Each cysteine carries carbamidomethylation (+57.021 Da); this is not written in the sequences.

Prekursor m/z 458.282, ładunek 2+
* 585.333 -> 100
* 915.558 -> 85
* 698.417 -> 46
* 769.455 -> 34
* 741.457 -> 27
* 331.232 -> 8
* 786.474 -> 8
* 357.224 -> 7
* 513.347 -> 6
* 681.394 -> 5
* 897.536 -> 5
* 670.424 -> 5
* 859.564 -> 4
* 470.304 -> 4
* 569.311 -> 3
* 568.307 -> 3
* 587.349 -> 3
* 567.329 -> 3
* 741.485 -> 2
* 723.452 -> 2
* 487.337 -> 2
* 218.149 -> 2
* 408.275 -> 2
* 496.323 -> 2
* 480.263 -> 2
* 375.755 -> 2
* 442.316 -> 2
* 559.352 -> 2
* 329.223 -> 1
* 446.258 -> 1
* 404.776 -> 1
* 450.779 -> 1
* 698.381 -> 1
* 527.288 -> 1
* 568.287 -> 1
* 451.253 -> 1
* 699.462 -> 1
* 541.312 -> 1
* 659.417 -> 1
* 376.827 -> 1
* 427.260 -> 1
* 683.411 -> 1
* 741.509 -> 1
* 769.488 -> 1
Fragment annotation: y2 +AK = 218.149, y3 +L = 331.232, y4 +D = 446.258, b3 +RTV = 357.224, b4 +I = 470.304, b5 +D = 585.333, b6 +L = 698.417, b7 +A = 769.455, y7-H2O = 741.457, b5-H2O = 567.329, b5-NH3 = 568.307, b6-NH3 = 681.394, a3 = 329.223, a6 = 670.424, precursor = 915.558
Peptide call: RTVIDLAK
Estimated probability: 50%
Runners-up: RTVIDIAK, 50%
Precursor neutral mass: 914.549 Da

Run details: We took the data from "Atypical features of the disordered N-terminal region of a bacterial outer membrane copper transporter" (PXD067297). Species: Caulobacter vibrioides NA1000. The sample: strain: NA1000; medium: PYE. Enzyme: trypsin. Data acquired on timsTOF Pro.